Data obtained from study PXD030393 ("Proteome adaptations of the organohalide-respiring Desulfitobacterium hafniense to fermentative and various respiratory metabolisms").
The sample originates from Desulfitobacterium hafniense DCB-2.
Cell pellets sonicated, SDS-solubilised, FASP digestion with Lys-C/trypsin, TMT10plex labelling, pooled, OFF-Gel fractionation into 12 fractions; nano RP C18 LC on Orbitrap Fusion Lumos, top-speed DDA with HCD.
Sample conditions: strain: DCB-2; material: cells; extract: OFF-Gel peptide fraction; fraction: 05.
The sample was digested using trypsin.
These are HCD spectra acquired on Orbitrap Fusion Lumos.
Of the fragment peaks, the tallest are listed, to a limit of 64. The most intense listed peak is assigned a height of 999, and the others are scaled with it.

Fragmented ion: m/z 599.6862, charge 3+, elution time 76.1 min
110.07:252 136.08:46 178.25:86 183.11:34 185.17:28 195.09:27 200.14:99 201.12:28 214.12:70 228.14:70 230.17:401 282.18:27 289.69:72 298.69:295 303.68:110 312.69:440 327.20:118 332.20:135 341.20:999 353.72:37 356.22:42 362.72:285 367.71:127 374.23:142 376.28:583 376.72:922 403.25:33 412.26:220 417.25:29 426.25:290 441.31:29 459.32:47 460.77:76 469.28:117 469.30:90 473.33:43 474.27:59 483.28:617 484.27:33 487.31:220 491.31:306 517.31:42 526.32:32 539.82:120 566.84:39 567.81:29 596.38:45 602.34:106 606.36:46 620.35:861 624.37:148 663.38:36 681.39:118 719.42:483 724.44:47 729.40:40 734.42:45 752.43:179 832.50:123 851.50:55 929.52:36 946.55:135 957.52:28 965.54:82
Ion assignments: -
Match: unknown
Observed mass: 1796.037 Da